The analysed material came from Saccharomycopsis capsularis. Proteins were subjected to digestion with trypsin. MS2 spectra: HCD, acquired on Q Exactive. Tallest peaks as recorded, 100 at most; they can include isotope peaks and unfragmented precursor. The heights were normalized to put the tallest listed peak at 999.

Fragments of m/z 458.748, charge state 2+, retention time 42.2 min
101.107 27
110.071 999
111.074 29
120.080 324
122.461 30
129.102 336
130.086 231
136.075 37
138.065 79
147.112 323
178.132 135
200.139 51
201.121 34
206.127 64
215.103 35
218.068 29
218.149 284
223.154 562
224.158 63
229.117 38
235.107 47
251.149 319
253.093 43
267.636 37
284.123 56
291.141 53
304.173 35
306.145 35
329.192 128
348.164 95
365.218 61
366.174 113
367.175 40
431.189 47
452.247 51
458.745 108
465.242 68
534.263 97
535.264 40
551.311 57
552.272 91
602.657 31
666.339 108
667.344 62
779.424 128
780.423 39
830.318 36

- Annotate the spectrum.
    101.107 K immonium
  110.071 H immonium
  111.074 H immonium isotope
  120.080 F immonium
  129.102 y1-H2O
  130.086 y1-NH3
  147.112 y1
  200.139 y2-H2O
  201.121 y2-NH3
  215.103 internal-DV
  218.149 y2
  223.154 a2
  224.158 a2 isotope
  229.117 internal-ID
  235.107 internal-SF
  251.149 b2
  267.636 b5-H2O++
  306.145 internal-SFA
  348.164 b3-H2O
  365.218 y3
  366.174 b3
  367.175 b3 isotope
  452.247 y4
  458.745 precursor++
  465.242 b4
  534.263 b5-H2O
  535.264 b5-H2O isotope
  551.311 y5
  552.272 b5
  666.339 y6
  667.344 y6 isotope
  779.424 y7
  780.423 y7 isotope

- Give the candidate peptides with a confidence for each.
  HIDVSFAK
Reliability: 0.99